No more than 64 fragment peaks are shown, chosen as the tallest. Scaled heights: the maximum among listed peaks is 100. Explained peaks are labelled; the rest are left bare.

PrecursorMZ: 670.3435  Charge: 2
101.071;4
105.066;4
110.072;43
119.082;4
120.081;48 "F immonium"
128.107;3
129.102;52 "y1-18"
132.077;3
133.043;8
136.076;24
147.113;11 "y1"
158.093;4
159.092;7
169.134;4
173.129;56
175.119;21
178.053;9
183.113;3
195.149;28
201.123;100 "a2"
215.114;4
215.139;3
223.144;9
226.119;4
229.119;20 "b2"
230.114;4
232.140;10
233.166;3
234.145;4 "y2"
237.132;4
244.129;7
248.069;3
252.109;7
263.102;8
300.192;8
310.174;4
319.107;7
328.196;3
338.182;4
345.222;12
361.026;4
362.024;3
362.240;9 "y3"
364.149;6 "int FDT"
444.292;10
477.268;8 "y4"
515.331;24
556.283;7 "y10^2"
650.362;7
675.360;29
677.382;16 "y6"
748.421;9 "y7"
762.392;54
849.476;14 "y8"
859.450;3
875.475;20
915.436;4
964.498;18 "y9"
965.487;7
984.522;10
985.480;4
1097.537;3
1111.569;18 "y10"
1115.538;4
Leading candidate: DIFDTASIDKSK
Confidence: 0.99
Mods: none
Elemental formula: C58H94N14O22
Monoisotopic mass: 1338.6667 Da
Precursor error: +4.3 ppm
Matched intensity: 40%
Bond coverage: 9 of 11
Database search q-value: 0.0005
Organism: Dreissena polymorpha
Residues whose order the peaks leave open: D1-I2, S7-I8
Probably co-isolated: SIVVHNPDGSKLSC[Carbamidomethyl]AVIGR [z=3] - 175.119 = y1; 232.140 = y2; 300.192 = b3; 345.222 = y3; 444.292 = y4; 515.331 = y5; 650.362 = b6; 675.360 = y6; 762.392 = y7; 875.475 = y8

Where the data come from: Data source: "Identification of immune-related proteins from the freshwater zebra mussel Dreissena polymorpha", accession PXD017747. The analysed material came from Dreissena polymorpha. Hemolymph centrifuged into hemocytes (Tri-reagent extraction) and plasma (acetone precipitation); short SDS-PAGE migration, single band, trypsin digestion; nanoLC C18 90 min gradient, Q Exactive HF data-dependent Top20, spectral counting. Peptides were produced with trypsin as the protease. Data were collected on Q Exactive HF.